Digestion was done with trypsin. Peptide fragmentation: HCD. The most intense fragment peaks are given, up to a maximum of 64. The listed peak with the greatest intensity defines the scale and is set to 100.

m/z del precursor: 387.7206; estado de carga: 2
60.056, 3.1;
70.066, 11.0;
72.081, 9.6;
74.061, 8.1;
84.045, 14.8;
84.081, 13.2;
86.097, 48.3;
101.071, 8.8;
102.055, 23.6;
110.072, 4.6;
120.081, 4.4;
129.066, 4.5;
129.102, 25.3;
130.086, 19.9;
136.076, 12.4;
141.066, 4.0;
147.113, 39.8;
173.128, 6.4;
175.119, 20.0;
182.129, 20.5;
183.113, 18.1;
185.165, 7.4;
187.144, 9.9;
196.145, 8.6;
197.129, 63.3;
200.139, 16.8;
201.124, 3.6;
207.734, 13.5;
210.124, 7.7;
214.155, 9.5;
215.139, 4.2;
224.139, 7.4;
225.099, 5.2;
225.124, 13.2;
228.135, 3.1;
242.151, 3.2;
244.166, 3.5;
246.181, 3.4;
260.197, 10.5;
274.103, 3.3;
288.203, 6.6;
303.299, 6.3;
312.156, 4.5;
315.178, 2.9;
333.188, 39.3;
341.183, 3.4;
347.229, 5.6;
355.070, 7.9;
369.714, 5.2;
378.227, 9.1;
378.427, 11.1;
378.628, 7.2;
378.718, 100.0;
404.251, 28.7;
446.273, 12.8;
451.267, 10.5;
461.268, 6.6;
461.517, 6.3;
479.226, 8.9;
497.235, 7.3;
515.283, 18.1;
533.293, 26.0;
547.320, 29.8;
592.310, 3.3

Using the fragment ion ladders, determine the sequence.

Precursor m/z 387.7206, charge 2+, neutral mass 773.427 Da.

y ladder (C-terminus first), start = water + proton (19.018):
y1 147.113: +128.095 = K
y2 260.197: +113.084 = L/I
y3 347.229: +87.032 = S
y4 404.251: +57.022 = G
y5 533.293: +129.042 = E
Gap from the last y ion to MH+: 241.14 = tentatively L/I + Q, order unknown

What the steps support is [gap 241.14]EGSLK; they leave the rest open. Mass does not tell L from I, so L stands for either.

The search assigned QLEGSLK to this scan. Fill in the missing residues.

Gap 241.14 -> QL (241.143)
Whole peptide: calculated 773.428 Da, measured 773.427.

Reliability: confident, 99%
Annotated peaks: y1 at 147.113, y2 at 260.197, y3 at 347.229, y4 at 404.251, y5 at 533.293, b2 at 242.151, y1-H2O at 129.102, y1-NH3 at 130.086, y5-H2O at 515.283, y6-NH3^2+ at 315.178, b2-H2O at 224.139, b2-NH3 at 225.124, b5-H2O at 497.235, a1 at 101.071, a2 at 214.155, p-H2O^2+ at 378.718, internal EGS at 274.103, immonium E-H2O at 84.045, immonium K-NH3 at 84.081, immonium L/I at 86.097, immonium E at 102.055